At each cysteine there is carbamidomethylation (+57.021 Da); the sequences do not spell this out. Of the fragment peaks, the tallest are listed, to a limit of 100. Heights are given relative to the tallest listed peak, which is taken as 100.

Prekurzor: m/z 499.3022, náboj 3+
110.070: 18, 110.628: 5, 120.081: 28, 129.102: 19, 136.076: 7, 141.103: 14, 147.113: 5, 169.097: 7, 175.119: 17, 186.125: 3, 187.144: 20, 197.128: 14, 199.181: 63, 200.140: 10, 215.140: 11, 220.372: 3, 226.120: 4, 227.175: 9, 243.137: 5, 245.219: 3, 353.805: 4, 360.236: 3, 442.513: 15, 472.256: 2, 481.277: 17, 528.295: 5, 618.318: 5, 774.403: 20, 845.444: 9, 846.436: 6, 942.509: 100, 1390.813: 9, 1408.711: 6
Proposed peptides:
1. IIITIPAGVEEGKR (confidence 99%)
Molecular formula: C67H118N18O20
Calculated monoisotopic mass: 1494.8770 Da
Error: +5.2 ppm
Matched intensity: 66%
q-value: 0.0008
Neutral mass: 1494.885 Da
Residues the ladder does not order: I3-T4, G8-V9, G12-K13
Interpreted peaks: y9 (942.509); a2 (199.181); y7 (774.403); IT-CO internal (187.144); y1 (175.119); IT-H2O internal (197.128); PA-CO internal (141.103); IT internal (215.140); y8 (845.444); b2 (227.175); PA internal (169.097); y10 2+ (528.295); y5 (618.318); PAG internal (226.120); GK internal (186.125); y3 (360.236); y4-NH3 (472.256)

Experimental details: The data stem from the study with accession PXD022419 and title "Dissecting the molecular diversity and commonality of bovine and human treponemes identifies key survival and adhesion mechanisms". Recorded for this sample: material: cell pellet. For digestion, trypsin was used. Tandem mass spectra were obtained on Q Exactive.